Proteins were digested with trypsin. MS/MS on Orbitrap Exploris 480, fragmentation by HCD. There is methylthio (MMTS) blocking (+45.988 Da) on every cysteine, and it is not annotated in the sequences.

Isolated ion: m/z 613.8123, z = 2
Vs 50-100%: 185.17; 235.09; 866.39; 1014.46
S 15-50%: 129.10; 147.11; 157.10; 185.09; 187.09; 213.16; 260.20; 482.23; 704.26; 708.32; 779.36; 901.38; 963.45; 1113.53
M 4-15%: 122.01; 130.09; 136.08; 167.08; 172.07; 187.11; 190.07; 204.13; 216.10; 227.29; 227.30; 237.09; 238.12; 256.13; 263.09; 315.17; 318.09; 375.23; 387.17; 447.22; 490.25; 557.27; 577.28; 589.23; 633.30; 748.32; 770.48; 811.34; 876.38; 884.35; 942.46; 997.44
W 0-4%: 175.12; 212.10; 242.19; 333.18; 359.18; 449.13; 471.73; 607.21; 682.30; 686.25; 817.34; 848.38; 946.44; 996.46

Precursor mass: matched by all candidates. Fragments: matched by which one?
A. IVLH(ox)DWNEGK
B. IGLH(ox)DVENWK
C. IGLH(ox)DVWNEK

Select A (IVLH(ox)DWNEGK). Compare the matched b and y ions: 11 for A, 3 for B and 3 for C.

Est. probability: 90%
Identified fragments:
| m/z | ion |
|---|---|
| 185.17 | a2+ |
| 1014.46 | y8+ |
| 213.16 | b2+ |
| 147.11 | y1+ |
| 129.10 | y1-H2O+ |
| 901.38 | y7+ |
| 1113.53 | y9+ |
| 557.27 | y9++ |
| 130.09 | y1-NH3+ |
| 884.35 | y7-NH3+ |
| 748.32 | y6+ |
| 204.13 | y2+ |
| 447.22 | y4+ |
| 187.11 | y2-NH3+ |
| 633.30 | y5+ |
| 997.44 | y8-NH3+ |
| 315.17 | y3-H2O+ |
| 333.18 | y3+ |
| 996.46 | y8-H2O+ |